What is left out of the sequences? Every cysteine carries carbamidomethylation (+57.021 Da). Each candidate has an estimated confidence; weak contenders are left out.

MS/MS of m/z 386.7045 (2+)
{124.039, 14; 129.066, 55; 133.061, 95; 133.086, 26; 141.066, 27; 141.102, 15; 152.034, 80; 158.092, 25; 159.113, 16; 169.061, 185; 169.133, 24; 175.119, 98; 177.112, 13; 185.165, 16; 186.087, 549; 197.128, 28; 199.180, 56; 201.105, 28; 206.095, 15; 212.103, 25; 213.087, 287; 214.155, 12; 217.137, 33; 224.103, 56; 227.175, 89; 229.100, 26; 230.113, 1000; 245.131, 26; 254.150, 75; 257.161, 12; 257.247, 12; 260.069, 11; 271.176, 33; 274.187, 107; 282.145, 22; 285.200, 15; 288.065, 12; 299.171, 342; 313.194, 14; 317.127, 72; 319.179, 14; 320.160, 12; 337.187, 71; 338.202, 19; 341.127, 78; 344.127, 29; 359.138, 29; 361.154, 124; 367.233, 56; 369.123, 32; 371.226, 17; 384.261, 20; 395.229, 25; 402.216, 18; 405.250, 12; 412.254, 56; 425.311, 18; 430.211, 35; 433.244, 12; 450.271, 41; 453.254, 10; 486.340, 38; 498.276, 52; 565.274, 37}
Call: GQILMPN
Confidence: fairly confident
Formula: C33H57N9O10S | Calculated mass: 771.3949 Da | Mass error: -0.6 ppm | Explained intensity: 68% | Bond coverage: 5 of 6 | Observed mass: 771.394 Da | Residues whose order the peaks leave open: G1-Q2
Assignments: 133.061 y1; 230.113 y2; 361.154 y3; 186.087 b2; 299.171 b3; 412.254 b4; 212.103 y2-H2O; 213.087 y2-NH3; 344.127 y3-NH3; 169.061 b2-NH3; 282.145 b3-NH3; 395.229 b4-NH3; 158.092 a2; 271.176 a3; 384.261 a4; 199.180 int. IL-CO; 201.105 int. MP-CO; 217.137 int. LM-CO; 227.175 int. IL; 229.100 int. MP; 245.131 int. LM

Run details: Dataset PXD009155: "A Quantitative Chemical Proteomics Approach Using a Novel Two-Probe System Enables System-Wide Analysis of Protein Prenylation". Species in the dataset: Homo sapiens and Mus musculus. The study develops two clickable isoprenoid analogues (YnF and YnGG) to enrich and quantify prenylated proteins in living cells by chemical proteomics. Designs include probe labelling with click chemistry and pull-down, inhibitor treatments such as the farnesyl transferase inhibitor Tipifarnib at several doses, and a Rep-1 knockout disease model for Choroideremia. Enzymatic digestion was performed using trypsin. What were the spectra measured on? Q Exactive.